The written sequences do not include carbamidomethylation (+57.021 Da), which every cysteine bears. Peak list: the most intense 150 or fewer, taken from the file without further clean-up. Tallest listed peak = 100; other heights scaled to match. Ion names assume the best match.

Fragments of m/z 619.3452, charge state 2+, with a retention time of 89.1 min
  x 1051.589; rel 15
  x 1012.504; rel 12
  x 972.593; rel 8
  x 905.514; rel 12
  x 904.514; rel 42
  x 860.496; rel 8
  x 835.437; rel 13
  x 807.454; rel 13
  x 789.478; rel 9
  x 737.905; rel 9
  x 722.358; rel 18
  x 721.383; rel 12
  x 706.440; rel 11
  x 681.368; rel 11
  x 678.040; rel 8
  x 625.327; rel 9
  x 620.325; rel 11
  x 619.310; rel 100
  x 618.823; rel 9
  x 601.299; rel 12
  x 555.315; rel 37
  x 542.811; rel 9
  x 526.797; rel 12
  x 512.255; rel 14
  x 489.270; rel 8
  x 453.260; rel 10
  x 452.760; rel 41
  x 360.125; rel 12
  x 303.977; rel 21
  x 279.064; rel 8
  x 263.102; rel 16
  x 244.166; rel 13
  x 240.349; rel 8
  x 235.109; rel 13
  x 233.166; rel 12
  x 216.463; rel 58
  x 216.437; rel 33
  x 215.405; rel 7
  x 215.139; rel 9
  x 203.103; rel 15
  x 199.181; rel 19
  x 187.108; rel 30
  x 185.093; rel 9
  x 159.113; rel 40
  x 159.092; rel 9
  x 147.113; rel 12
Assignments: 147.11 = y1 +K, 244.17 = y2 +P, 807.45 = y7, 904.51 = y8 +P, 452.76 = y8^2+, 1051.59 = y9 +F, 187.11 = b2 +SV, 159.11 = a2, 453.26 = y8^2+ isotope, 905.51 = y8 isotope
Ranked matches:
#1 SVFPYSISLPK: 99%
PTMs: none
Elemental formula: C60H92N12O16
Share of listed intensity explained: 28%
Bond coverage: 5 of 10
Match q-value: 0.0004
Organism: Bos taurus
Precursor neutral mass: 1236.676 Da

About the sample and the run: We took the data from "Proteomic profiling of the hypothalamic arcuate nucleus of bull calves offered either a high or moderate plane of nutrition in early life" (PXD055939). Sample organism: Bos taurus. The study asks how a high versus moderate plane of nutrition from 2 to 12 weeks of age affects the proteome of the hypothalamic arcuate nucleus in dairy bull calves, in the context of earlier reproductive development. Arcuate nucleus tissue was collected at 12 weeks of age from calves in both diet groups and analysed by label-free proteomics, alongside miRNA and mRNA sequencing. Tissue homogenised with beads, protein extracted and digested with the PreOmics iST kit; peptides in 3% acetonitrile/0.1% formic acid analysed by label-free nanoLC-MS/MS on an M-Class UPLC coupled to a Q Exactive HF-X; MaxQuant/Andromeda search. Sample details: material: hypothalamic arcuate nucleus. Protease used: trypsin. Which fragmentation method? HCD.